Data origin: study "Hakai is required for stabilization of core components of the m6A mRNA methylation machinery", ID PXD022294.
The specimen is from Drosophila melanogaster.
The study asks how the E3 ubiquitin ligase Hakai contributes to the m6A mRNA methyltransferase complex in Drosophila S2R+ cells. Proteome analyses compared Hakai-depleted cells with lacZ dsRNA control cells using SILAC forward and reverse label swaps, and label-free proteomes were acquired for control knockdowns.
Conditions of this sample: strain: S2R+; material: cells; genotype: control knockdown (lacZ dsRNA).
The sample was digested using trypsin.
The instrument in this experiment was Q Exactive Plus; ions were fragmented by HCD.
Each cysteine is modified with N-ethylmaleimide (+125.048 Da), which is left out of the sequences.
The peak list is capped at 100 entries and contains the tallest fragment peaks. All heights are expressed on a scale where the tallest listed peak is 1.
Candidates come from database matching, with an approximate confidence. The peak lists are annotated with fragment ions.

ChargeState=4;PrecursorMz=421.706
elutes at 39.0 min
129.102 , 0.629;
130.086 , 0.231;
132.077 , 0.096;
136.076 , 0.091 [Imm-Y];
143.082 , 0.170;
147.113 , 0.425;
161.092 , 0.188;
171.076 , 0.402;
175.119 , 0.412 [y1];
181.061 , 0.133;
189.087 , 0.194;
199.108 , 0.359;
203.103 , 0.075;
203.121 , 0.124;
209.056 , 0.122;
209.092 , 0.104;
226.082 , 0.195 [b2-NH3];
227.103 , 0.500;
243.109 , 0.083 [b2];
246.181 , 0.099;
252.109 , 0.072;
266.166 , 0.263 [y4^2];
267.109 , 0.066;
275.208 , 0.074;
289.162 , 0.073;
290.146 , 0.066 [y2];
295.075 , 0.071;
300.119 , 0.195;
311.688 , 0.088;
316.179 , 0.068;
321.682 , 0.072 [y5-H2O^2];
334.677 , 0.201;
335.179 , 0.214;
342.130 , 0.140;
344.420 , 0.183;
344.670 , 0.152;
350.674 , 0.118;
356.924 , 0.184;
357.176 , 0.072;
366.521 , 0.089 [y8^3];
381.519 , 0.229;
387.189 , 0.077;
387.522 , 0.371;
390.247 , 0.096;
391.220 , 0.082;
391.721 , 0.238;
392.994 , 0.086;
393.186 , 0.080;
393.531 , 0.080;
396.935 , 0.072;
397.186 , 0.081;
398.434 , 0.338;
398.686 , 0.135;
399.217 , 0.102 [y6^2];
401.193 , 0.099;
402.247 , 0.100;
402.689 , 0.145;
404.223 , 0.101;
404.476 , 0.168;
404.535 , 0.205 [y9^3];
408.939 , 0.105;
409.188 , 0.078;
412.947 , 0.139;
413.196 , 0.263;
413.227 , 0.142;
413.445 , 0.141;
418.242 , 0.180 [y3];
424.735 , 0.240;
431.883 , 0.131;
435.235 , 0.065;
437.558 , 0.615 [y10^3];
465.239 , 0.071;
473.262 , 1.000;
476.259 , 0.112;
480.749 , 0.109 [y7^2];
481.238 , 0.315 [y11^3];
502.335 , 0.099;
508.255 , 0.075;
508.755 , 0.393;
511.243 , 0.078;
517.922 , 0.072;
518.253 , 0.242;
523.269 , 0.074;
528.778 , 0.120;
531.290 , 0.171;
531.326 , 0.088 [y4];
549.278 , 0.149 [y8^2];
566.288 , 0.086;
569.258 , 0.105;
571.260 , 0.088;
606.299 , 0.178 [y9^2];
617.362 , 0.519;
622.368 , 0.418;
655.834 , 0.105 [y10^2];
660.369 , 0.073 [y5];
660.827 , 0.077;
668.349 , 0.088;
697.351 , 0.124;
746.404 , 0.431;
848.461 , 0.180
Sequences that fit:
1) NQMVNHYHEIKDR	99%
Formula: C71H110N24O22S | Intensity explained: 19% | Bond coverage: 11 of 12 | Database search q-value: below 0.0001 | Neutral mass: 1682.795 Da